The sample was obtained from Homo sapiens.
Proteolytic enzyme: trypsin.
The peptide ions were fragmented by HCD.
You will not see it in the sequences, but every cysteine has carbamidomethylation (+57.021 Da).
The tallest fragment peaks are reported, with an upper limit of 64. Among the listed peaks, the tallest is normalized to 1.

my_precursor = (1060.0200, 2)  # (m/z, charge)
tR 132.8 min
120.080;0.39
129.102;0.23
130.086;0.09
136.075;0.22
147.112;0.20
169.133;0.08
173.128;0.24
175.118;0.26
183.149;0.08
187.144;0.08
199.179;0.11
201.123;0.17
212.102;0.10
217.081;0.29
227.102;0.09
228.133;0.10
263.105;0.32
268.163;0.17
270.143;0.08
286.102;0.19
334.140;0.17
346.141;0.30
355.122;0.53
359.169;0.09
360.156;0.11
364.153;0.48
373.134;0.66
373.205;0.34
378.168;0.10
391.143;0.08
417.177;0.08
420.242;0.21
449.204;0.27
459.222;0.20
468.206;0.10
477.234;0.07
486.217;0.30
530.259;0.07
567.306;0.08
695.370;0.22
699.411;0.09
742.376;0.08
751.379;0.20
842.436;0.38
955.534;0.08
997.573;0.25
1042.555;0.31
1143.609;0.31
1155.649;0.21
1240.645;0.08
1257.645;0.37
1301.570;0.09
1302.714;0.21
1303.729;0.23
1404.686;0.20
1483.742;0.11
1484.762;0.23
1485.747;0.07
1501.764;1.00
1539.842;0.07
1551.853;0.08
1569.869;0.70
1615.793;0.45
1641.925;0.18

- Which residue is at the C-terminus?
  The residue is lysine (K).

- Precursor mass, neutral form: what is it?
  In daltons, 2118.025, from (m/z − 1.00728) × 2.

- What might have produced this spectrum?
  DTSSINPFNTSLFQFSSVK
Posterior probability: 0.99
Lower-ranked matches: none close

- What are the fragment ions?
  - 120.080: F immonium
- 129.102: y1-H2O
- 130.086: y1-NH3
- 147.112: y1
- 173.128: internal SI-CO
- 201.123: internal SI
- 212.102: internal NP
- 217.081: b2
- 228.133: internal IN
- 286.102: b3-H2O
- 359.169: internal NPF
- 373.134: b4-H2O
- 391.143: b4
- 420.242: y4
- 486.217: b5-H2O
- 567.306: y5
- 695.370: y6
- 742.376: y13-H2O²⁺
- 751.379: y13²⁺
- 842.436: y7
- 955.534: y8
- 1042.555: y9
- 1143.609: y10
- 1257.645: y11
- 1483.742: y13-H2O
- 1484.762: y13-NH3
- 1501.764: y13
- 1615.793: y14

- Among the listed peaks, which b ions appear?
  b2 and b4.

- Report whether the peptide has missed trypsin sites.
  No missed cleavages.

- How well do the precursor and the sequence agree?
  The m/z should be 1060.0208 in theory, so the error is -0.7 ppm.

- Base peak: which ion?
  The annotation at m/z 1501.764 is y13, which stands for the last 13 residues (PFNTSLFQFSSVK), charge 1+.